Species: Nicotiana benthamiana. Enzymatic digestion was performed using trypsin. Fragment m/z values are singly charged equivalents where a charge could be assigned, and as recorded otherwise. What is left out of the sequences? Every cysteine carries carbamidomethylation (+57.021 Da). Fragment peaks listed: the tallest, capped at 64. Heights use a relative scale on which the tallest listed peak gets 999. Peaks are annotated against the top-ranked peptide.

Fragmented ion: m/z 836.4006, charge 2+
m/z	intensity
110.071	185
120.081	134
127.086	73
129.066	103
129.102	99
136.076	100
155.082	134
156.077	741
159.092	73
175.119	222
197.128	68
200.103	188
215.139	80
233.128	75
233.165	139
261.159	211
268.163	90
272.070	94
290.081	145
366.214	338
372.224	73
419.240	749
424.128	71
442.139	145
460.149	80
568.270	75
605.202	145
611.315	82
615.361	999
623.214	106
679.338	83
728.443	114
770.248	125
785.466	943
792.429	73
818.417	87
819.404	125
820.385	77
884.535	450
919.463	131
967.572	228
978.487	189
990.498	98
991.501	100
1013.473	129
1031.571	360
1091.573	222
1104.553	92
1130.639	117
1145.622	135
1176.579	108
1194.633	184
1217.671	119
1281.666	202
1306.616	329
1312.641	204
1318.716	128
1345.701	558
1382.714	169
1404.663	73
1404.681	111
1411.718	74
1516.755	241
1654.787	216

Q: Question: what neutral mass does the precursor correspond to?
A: Applying (m/z − 1.00728) × 2 yields 1670.787 Da.

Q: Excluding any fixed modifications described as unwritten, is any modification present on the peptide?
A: Yes. Present: oxidation on M6.

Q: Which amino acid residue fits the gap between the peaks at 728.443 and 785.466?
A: The distance between the peaks is 57.023, which fits the residue mass of glycine (G), 57.021.

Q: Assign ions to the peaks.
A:
  175.119 y1
  419.240 y3
  615.361 y5
  728.443 y6
  785.466 y7
  884.535 y8
  1031.571 y9
  1194.633 y10
  1281.666 y11
  1382.714 y12
  290.081 b2
  967.572 y9-CH4SO
  1130.639 y10-CH4SO
  1217.671 y11-CH4SO
  1318.716 y12-CH4SO
  272.070 b2-H2O
  460.149 b4-H2O
  623.214 b5-H2O
  770.248 b6-H2O
  197.128 PV internal
  120.081 imm F
  136.076 imm Y

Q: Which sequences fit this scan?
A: ECTSYM(ox)VGLPVPFR [0.99]

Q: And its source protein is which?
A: Nuclear cap-binding protein subunit 1 (LOC104220669, A0A1U7VU43, Nicotiana sylvestris), residues 331 to 344; the same sequence is also encoded elsewhere (other genes: 2).